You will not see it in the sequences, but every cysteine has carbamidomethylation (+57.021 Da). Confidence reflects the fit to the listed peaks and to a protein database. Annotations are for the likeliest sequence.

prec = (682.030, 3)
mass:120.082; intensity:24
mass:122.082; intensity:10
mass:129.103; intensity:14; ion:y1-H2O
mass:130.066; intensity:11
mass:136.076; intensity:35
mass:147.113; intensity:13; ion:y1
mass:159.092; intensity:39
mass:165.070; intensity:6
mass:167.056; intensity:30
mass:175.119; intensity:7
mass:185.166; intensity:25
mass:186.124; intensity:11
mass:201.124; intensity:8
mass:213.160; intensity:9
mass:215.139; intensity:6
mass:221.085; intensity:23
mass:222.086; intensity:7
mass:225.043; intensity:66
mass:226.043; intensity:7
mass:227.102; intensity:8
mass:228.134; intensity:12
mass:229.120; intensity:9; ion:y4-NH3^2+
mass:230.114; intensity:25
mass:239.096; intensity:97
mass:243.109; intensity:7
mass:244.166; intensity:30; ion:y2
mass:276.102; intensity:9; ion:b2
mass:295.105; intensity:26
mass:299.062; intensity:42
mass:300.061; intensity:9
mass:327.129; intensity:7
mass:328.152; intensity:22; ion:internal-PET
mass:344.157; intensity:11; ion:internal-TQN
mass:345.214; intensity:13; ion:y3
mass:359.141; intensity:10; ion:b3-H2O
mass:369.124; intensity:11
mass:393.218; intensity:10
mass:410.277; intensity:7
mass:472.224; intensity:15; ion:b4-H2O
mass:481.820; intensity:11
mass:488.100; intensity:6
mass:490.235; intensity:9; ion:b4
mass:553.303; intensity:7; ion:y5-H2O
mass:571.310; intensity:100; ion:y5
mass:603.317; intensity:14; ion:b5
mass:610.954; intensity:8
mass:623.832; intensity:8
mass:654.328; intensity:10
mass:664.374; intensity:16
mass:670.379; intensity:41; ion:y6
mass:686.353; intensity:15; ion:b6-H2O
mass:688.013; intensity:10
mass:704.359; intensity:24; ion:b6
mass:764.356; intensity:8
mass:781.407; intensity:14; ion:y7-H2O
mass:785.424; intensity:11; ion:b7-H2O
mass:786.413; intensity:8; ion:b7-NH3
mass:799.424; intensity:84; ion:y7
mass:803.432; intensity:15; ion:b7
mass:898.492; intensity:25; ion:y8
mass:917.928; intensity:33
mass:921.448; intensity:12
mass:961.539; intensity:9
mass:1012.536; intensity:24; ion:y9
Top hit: M(ox)QTLLTVTQNVEVPETPK - high
Share of listed intensity explained: 43% | Backbone bonds with an ion: 13 of 17 | From protein: Melanoma-associated antigen D2 (MAGED2, Q9UNF1) | Location: 27-44 | Taxon: Homo sapiens

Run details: The sample derives from Homo sapiens. Peptide fragmentation: HCD.